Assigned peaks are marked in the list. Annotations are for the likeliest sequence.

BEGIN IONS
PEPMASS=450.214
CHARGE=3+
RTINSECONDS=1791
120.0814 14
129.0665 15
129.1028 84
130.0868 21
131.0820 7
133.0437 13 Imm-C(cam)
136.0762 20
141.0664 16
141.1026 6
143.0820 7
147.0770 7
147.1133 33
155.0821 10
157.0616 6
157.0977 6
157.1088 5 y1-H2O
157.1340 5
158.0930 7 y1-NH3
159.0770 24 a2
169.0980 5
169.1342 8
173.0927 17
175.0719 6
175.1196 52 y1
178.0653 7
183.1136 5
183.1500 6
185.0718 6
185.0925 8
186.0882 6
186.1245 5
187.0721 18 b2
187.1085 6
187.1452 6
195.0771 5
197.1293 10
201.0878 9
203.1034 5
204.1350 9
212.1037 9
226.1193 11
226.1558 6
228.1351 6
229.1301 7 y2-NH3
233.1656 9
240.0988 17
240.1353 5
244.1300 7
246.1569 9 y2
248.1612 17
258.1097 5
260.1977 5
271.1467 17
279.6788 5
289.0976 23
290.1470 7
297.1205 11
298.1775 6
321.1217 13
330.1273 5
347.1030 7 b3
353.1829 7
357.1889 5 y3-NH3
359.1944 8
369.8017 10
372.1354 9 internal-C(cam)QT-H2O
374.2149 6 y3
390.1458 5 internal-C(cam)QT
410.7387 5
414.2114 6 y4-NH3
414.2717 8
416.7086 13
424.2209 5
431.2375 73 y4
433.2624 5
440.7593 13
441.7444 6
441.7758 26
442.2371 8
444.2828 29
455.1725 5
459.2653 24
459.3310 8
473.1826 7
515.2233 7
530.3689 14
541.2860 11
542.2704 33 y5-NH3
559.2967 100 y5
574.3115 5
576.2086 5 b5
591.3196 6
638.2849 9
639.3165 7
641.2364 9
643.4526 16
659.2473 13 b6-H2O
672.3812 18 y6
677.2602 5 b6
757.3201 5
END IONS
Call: GEC(cam)QTTIQGQAR (prob. 0.99)
PTMs: carbamidomethylation on C3 | Share of listed intensity explained: 33% | Bond coverage: 9 of 11 | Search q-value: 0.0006 | From protein: Bromodomain adjacent to zinc finger domain protein 2A (BAZ2A, Q9UIF9)

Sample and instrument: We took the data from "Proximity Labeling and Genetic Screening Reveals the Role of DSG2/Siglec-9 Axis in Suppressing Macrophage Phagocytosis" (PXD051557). Sample from Homo sapiens. Experimental condition: strain: A375 melanoma cell line; material: cells; extract: streptavidin enrichment of biotinylated proteins. For digestion, trypsin was used. Tandem mass spectra were obtained on Q Exactive by means of HCD fragmentation.